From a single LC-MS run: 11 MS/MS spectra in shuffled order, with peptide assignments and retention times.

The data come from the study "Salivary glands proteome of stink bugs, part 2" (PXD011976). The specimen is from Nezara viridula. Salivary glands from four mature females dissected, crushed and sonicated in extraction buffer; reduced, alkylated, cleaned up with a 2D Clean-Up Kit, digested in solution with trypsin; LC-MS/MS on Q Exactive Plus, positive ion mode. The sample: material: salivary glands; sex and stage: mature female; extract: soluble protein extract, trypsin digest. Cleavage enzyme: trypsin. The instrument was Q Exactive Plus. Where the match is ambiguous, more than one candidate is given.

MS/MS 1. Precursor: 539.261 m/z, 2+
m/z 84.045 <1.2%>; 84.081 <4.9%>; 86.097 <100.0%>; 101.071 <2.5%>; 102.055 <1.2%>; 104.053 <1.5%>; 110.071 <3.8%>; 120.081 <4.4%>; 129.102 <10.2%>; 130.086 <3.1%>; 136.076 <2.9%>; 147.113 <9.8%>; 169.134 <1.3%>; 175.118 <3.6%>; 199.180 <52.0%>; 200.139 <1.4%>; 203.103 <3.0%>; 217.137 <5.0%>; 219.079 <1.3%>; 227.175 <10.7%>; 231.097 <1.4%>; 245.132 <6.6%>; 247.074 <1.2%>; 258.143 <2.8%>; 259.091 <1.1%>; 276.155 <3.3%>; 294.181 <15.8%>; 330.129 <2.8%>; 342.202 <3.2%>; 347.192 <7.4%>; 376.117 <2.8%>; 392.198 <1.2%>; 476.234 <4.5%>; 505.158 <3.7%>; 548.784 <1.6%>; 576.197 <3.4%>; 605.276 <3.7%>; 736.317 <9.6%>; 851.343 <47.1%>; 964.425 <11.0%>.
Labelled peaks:
ion	m/z
y1	147.113
y2	276.155
y3	347.192
y4	476.234
y5	605.276
y6	736.317
y7	851.343
y8	964.425
b2	227.175
b3	342.202
y1-H2O	129.102
y1-NH3	130.086
y2-H2O	258.143
a2	199.180
int DM-CO	219.079
int EE-CO	231.097
int DM	247.074
int EE	259.091
int EEA	330.129
int DME	376.117
int DMEE	505.158
imm E-H2O	84.045
imm K-NH3	84.081
imm L/I	86.097
imm E	102.055
imm M	104.053
What it could be:
* IIDMEEAEK (0.99)
Elution time: 21.4 minutes

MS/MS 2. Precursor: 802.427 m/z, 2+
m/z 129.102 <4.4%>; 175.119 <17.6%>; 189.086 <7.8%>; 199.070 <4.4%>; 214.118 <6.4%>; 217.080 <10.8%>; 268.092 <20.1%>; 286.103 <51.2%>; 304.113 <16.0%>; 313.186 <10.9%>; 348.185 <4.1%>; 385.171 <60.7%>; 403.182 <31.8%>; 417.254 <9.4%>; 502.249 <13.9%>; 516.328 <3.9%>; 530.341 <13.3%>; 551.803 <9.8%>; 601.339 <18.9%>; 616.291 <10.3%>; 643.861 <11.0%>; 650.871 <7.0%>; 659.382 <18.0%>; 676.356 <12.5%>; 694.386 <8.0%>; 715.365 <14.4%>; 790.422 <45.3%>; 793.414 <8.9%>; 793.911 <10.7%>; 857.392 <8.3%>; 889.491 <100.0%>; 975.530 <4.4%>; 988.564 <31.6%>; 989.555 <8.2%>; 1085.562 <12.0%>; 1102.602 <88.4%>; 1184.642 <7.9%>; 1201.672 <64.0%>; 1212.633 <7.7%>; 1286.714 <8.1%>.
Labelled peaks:
ion	m/z
y1	175.119
y3	417.254
y4	530.341
y5	659.382
y6	790.422
y7	889.491
y8	988.564
y9	1102.602
y9++	551.803
y10	1201.672
y10++	601.339
y11++	650.871
y12++	694.386
b2	217.080
b3	304.113
b4	403.182
b5	502.249
b6	616.291
b7	715.365
y9-NH3	1085.562
y10-NH3	1184.642
b2-H2O	199.070
b3-H2O	286.103
b4-H2O	385.171
a2	189.086
prec-H2O++	793.414
prec-NH3++	793.911
int VN	214.118
int VVN	313.186
What it could be:
* DTSVVNVVMEINKR (0.99)
Elution time: 39.9 minutes

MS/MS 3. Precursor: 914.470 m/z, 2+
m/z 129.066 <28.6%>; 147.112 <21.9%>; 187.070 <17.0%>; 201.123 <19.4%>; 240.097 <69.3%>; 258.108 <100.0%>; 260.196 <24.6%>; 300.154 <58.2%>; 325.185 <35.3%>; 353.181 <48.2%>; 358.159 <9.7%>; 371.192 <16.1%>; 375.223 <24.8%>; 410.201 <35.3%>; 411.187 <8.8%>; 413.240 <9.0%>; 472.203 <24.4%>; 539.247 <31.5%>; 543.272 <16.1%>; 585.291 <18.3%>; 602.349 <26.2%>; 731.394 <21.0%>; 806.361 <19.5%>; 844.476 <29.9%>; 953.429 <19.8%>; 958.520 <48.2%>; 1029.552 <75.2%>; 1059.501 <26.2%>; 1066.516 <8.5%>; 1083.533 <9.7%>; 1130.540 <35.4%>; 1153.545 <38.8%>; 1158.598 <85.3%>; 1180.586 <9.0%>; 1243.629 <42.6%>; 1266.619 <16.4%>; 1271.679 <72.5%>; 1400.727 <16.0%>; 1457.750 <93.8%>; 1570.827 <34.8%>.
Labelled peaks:
ion	m/z
y1	147.112
y2	260.196
y3	375.223
y5	602.349
y6	731.394
y7	844.476
y8	958.520
y9	1029.552
y10	1158.598
y11	1271.679
y12	1400.727
y13	1457.750
y14	1570.827
b2	258.108
b3	371.192
b2-H2O	240.097
b3-H2O	353.181
b4-H2O	410.201
b4-NH3	411.187
b5-H2O	539.247
int GE	187.070
int IGE	300.154
int IGEL	413.240
int ENLD	472.203
What it could be:
* EQIGELEANLENLDLK (0.99)
Elution time: 47.1 minutes

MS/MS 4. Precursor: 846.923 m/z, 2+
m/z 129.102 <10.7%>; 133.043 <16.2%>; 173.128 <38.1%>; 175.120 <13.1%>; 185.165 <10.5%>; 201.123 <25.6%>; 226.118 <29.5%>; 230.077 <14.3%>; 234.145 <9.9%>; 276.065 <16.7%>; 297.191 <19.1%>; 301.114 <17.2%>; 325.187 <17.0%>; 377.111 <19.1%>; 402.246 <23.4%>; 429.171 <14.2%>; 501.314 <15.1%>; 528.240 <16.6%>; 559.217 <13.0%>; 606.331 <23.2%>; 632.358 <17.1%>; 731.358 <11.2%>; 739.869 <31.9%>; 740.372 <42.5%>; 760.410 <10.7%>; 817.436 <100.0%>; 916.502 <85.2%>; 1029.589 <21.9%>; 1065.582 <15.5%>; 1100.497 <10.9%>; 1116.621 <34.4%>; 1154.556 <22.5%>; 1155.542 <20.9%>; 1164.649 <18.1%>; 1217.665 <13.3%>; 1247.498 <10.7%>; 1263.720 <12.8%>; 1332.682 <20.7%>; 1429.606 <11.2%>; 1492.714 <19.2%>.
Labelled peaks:
ion	m/z
y1	175.120
y4	402.246
y5	501.314
y6	632.358
y7	760.410
y8	817.436
y9	916.502
y10	1029.589
y11	1116.621
y12	1217.665
y13	1332.682
y14	1492.714
b2	201.123
b5-H2O	559.217
a2	173.128
int C[Carbamidomethyl]D	276.065
int C[Carbamidomethyl]DT	377.111
imm C(cam)	133.043
What it could be:
* TVC[Carbamidomethyl]DTSIVGQMVGGIR (0.99)
Elution time: 41.9 minutes

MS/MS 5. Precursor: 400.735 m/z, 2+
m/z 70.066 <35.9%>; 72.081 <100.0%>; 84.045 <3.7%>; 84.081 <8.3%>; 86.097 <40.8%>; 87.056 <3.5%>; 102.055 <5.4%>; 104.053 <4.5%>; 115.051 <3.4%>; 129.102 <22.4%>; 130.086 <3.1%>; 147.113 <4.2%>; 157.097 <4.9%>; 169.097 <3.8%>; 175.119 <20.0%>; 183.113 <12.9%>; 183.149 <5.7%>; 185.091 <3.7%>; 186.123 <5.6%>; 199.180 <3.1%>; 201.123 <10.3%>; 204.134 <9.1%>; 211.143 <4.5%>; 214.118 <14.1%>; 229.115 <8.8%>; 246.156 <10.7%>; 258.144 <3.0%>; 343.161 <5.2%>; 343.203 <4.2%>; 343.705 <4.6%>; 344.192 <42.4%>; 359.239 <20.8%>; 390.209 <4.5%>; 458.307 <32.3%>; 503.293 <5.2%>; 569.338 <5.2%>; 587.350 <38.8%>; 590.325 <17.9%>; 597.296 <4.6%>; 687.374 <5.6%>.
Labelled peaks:
ion	m/z
y1	175.119
y2	246.156
y3	359.239
y4	458.307
y5	587.350
b2	115.051
b3	214.118
b4	343.161
y5-H2O	569.338
a2	87.056
a3	186.123
int GV-CO	129.102
int GV	157.097
imm V	72.081
imm E-H2O	84.045
imm L/I	86.097
imm E	102.055
What it could be:
* GGVEVLAR (0.99)
Elution time: 19.9 minutes

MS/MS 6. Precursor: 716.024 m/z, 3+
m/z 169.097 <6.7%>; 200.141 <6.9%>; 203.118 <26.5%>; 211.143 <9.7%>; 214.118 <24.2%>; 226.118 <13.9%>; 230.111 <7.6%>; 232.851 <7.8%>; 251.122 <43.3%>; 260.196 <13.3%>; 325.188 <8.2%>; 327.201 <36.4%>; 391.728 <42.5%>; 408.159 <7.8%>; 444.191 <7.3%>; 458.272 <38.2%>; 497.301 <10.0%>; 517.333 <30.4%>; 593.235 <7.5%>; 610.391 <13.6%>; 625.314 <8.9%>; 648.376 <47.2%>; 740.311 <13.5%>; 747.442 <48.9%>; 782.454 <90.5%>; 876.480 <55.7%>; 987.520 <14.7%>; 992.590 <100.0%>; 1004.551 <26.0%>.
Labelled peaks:
ion	m/z
y2	260.196
y5	517.333
y6	648.376
y7	747.442
y8	876.480
y9	1004.551
b3	408.159
b5	593.235
b6	740.311
y9-NH3	987.520
a2	251.122
int TQ	230.111
What it could be:
* FMEQGFLSTTQEVMSGILK (0.99)
Elution time: 62.1 minutes

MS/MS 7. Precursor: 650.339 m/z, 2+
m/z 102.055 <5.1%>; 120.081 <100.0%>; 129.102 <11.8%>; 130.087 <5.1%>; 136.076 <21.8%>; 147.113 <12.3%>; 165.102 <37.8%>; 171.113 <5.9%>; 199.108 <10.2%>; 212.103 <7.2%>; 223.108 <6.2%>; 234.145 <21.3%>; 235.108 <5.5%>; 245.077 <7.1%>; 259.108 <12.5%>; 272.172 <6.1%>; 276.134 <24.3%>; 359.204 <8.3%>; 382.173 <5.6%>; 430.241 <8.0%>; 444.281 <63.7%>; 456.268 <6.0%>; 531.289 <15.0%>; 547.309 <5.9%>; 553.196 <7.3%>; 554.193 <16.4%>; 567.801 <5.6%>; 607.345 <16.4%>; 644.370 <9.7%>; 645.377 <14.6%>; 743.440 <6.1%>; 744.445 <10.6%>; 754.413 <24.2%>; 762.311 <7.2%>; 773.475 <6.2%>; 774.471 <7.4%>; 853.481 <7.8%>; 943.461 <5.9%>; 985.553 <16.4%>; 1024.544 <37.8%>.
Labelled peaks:
ion	m/z
y1	147.113
y2	234.145
y4	444.281
y5	607.345
y6	754.413
y7	853.481
y9	1024.544
b2	276.134
y1-H2O	129.102
y1-NH3	130.087
y10-H2O++	567.801
b2-NH3	259.108
imm F	120.081
imm Y	136.076
What it could be:
* FQGNVFYPISK (0.99)
Elution time: 36.3 minutes

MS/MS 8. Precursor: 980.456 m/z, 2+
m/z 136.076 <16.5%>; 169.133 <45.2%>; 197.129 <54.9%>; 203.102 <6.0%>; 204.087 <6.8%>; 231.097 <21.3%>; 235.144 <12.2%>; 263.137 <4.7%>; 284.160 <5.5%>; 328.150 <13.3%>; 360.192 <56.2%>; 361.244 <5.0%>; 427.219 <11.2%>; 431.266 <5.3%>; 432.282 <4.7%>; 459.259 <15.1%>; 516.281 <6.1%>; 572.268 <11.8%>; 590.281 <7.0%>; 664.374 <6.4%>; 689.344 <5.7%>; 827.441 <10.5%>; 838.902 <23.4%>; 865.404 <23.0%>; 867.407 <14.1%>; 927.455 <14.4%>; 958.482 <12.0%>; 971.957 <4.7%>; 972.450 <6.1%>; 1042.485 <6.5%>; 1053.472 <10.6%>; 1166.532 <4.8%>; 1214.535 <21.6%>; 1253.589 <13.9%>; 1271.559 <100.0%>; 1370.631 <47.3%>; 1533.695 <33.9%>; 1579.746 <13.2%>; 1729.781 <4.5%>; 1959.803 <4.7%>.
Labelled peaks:
ion	m/z
y3	361.244
y4	432.282
y8	927.455
y9	1042.485
y11	1214.535
y12	1271.559
y13	1370.631
y14	1533.695
y16++	865.404
b2	231.097
b3	328.150
b4	427.219
b5	590.281
b6	689.344
b5-H2O	572.268
a2	203.102
int PV-CO	169.133
int PV	197.129
int VY-CO	235.144
int VY	263.137
int PVY	360.192
int PVYV	459.259
int PVYVG	516.281
imm Y	136.076
What it could be:
* TEPVYVGGDDSYNMATLK (0.99)
Elution time: 34.4 minutes

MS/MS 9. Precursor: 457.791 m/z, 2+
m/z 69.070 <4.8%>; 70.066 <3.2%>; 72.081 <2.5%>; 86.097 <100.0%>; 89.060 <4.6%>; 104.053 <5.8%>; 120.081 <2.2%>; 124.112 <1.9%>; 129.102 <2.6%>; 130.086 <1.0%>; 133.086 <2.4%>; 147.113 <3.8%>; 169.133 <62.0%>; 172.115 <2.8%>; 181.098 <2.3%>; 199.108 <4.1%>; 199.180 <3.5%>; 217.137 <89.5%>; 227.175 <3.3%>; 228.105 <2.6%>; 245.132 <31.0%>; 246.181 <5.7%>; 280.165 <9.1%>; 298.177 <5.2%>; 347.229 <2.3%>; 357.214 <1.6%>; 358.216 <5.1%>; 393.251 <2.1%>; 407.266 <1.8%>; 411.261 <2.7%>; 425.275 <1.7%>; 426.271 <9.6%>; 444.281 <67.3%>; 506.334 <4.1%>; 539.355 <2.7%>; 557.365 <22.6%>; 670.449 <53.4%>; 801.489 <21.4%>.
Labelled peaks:
ion	m/z
y1	147.113
y2	246.181
y3	347.229
y4	444.281
y5	557.365
y6	670.449
y7	801.489
b2	245.132
b3	358.216
y1-H2O	129.102
y1-NH3	130.086
y4-H2O	426.271
y5-H2O	539.355
a2	217.137
int PT-H2O	181.098
int PT	199.108
int IL-CO	199.180
int IL	227.175
int PTV-H2O	280.165
int PTV	298.177
int LPTV	411.261
int ILPT	425.275
imm P	70.066
imm V	72.081
imm L/I	86.097
imm M	104.053
What it could be:
* IMILPTVK (0.99)
Elution time: 36.2 minutes

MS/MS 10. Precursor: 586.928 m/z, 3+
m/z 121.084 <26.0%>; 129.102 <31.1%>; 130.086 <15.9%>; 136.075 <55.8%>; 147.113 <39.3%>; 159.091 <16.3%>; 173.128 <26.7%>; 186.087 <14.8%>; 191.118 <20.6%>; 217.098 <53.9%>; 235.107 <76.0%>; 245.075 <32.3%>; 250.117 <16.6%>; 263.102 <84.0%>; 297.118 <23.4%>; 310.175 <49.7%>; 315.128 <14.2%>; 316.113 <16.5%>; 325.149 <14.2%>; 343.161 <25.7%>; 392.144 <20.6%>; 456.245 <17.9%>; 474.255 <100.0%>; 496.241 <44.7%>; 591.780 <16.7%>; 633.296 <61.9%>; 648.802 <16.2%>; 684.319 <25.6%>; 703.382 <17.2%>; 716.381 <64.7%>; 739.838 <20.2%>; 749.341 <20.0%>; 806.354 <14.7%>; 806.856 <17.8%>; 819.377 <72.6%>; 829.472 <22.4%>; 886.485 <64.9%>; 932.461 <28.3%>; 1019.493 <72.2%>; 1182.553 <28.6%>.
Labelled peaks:
ion	m/z
y1	147.113
y2	310.175
y4	496.241
y5	633.296
y6	819.377
y7	932.461
y8	1019.493
y9	1182.553
y9++	591.780
y10++	648.802
y11++	684.319
y13++	806.354
b2	263.102
b3	392.144
y1-H2O	129.102
y1-NH3	130.086
y12-H2O++	739.838
a2	235.107
int AN	186.087
int DE	245.075
int EAN-H2O	297.118
int EAN	315.128
int DEA	316.113
imm Y	136.075
imm W	159.091
y13++ M+1	806.856
What it could be:
* FDEANYSIWHGEYK (0.99)
Elution time: 33.3 minutes

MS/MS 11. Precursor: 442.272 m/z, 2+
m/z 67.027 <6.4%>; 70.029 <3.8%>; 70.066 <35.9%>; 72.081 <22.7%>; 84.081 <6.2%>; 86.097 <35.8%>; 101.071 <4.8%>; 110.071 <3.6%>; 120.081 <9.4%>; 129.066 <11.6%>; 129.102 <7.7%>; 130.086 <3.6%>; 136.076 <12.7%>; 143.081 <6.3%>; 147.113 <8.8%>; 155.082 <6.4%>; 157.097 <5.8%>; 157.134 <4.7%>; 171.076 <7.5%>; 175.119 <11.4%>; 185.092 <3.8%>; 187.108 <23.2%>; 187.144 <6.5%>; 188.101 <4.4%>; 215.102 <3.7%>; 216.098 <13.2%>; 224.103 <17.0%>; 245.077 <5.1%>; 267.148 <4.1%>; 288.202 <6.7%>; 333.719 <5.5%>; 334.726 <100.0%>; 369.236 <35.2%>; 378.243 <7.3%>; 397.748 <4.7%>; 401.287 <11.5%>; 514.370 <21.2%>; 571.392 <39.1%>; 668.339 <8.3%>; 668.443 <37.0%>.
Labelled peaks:
ion	m/z
y1	175.119
y2	288.202
y3	401.287
y4	514.370
y5	571.392
y6	668.443
y6++	334.726
y7++	378.243
b2	129.066
b3	216.098
y7-H2O++	369.236
y8-H2O++	397.748
a2	101.071
a3	188.101
int PG	155.082
int SP-CO	157.097
int SP	185.092
imm P	70.066
imm L/I	86.097
What it could be:
* AGSPGLLLR (0.99)
Elution time: 27.5 minutes